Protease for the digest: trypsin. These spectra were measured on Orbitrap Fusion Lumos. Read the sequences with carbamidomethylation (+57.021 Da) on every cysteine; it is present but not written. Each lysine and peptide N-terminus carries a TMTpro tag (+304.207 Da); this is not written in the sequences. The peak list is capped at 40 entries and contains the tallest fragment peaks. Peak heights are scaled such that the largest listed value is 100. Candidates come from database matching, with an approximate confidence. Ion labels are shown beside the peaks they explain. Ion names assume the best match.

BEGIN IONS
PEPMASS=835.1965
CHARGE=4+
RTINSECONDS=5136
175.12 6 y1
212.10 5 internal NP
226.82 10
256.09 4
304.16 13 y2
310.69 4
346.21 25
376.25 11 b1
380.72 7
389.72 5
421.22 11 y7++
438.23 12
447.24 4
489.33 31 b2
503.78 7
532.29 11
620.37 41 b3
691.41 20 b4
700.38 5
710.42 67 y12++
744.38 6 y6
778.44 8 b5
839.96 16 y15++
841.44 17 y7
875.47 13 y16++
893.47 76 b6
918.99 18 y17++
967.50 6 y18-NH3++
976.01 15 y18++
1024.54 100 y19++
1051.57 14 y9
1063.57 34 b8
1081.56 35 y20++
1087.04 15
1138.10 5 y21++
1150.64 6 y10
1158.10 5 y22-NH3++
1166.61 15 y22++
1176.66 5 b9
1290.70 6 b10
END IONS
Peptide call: AIMASDLGLNPNSAGSDIRVPLPPLTEER - 99%
PTMs: only the fixed ones
Elemental formula: C138[13C]7H242N38[15N]2O47S
Calculated mass: 3336.7672 Da
Observed mass: 3336.757 Da
Stretches of unproven order: G15-D17, I18-R19, P21-L22, P24-E27